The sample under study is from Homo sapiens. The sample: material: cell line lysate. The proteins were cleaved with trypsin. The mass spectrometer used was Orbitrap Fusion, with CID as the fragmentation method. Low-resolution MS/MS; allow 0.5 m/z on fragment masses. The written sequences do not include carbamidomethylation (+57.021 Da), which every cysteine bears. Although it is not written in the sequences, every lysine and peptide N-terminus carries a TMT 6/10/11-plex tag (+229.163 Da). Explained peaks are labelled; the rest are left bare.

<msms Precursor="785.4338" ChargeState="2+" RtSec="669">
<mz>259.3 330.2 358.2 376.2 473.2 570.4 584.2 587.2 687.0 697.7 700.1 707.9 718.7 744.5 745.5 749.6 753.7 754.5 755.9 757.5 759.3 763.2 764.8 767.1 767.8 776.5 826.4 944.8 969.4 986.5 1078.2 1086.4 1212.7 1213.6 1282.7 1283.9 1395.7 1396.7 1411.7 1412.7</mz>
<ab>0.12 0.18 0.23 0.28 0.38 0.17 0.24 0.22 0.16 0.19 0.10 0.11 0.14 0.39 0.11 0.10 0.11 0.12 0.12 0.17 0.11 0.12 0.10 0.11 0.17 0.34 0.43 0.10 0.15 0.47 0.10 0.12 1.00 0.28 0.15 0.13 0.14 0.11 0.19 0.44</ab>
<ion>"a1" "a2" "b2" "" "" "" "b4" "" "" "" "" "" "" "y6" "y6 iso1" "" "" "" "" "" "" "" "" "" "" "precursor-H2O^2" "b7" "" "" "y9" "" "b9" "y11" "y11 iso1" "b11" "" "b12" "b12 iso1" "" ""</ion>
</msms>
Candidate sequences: {"GAPEGGQPYPVLR": "99%"}
Modifications: only the fixed ones
Molecular formula: C68[13C]4H113N18[15N]O20
Calculated monoisotopic mass: 1568.8514 Da
Precursor mass error: +1.1 ppm
Protein match: Macrophage-stimulating protein receptor (MST1R, Q04912)
Position in protein: 310-322
Protein's organism: Homo sapiens
Measured neutral mass: 1568.853 Da
Stretches of unproven order: G1-A2, P3-E4, G5-Q7, P8-Y9, P10-V11